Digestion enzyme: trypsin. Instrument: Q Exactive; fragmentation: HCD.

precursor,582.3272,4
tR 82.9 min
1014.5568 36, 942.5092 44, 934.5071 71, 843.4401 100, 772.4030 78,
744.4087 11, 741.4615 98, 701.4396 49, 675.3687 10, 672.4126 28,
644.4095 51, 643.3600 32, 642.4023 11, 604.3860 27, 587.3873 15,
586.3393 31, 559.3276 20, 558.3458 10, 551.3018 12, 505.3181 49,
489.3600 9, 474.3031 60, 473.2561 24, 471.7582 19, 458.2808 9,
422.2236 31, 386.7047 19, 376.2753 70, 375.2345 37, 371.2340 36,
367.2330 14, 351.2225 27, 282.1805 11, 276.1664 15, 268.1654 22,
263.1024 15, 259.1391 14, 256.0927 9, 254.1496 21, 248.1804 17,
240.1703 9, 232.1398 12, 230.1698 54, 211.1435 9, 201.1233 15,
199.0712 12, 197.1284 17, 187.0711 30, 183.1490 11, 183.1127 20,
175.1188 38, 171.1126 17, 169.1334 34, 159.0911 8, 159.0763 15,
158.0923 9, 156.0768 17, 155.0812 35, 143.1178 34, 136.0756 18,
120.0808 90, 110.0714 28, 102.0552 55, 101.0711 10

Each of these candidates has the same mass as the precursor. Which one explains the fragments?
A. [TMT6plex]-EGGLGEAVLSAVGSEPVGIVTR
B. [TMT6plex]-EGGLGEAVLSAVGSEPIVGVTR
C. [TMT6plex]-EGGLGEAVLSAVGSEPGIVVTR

Answer: C

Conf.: 0.99
Identified fragments: Imm-E = 102.0552; y1-NH3 = 158.0923; y1 = 175.1188; whole tag = 230.1698; y2-NH3 = 259.1391; int(PGI) = 268.1654; y2 = 276.1664; int(PGIV) = 367.2330; y7^2 = 371.2340; y3 = 375.2345; b3 = 473.2561; y4 = 474.3031; a4 = 558.3458; b4 = 586.3393; y5 = 587.3873; b5 = 643.3600; y6 = 644.4095; y7 = 741.4615; a6 = 744.4087; b6 = 772.4030; b7 = 843.4401; b8 = 942.5092; y10 = 1014.5568